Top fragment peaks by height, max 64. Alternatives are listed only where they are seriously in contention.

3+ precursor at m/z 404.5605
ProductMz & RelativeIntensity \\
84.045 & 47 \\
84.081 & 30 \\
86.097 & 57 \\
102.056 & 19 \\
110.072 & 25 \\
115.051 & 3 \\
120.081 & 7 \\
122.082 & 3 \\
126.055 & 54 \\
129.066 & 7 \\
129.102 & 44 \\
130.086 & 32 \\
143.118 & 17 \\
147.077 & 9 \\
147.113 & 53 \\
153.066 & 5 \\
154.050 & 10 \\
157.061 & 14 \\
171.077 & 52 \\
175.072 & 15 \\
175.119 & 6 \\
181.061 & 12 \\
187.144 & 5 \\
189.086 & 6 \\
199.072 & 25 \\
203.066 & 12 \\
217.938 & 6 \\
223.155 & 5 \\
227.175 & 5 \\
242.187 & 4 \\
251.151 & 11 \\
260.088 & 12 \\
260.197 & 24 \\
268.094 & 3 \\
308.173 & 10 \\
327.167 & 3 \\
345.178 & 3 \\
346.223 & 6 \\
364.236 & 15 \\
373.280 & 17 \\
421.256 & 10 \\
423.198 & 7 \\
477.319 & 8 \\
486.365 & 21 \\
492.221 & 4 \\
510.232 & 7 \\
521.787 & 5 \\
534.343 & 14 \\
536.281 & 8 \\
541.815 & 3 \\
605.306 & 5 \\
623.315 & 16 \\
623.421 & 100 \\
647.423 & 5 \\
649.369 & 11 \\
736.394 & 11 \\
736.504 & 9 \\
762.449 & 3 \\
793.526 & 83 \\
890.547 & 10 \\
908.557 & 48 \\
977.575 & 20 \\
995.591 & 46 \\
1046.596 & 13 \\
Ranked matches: {"ESSDGIHIILK": "very strong, 99%"}
Chemical formula: C53H90N14O18; Monoisotopic mass: 1210.6558 Da; Share of listed intensity explained: 74%; Bonds covered: 10 of 10; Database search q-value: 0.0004; Protein match: Upstream-binding protein 1 (UBP1, Q9NZI7); Species: Homo sapiens; Precursor neutral mass: 1210.660 Da; Order not fixed by the main ion series: none
Ions assigned: 147.113 = y1, 260.197 = y2, 373.280 = y3, 187.144 = y3^2, 486.365 = y4, 623.421 = y5, 736.504 = y6, 793.526 = y7, 908.557 = y8, 995.591 = y9, 541.815 = y10^2, 129.102 = y1-H2O, 130.086 = y1-NH3, 242.187 = y2-H2O, 890.547 = y8-H2O, 977.575 = y9-H2O, 199.072 = b2-H2O, 102.056 = a1, 189.086 = a2, 147.077 = int SS-CO, 157.061 = int SS-H2O, 175.072 = int SS, 203.066 = int SD, 223.155 = int IH-CO, 227.175 = int II, 251.151 = int IH, 260.088 = int SDG, 308.173 = int GIH, 364.236 = int IHI, 421.256 = int GIHI, 423.198 = int DGIH, 477.319 = int IHII, 84.045 = Imm-E-H2O, 84.081 = Imm-K-NH3, 86.097 = Imm-L/I, 110.072 = Imm-H

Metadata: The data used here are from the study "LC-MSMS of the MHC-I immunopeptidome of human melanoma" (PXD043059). The specimen is from Homo sapiens. Sample details: extract: MHC class I immunoprecipitated peptides. Proteolytic digestion was not part of the sample preparation. Recorded on orbitrap.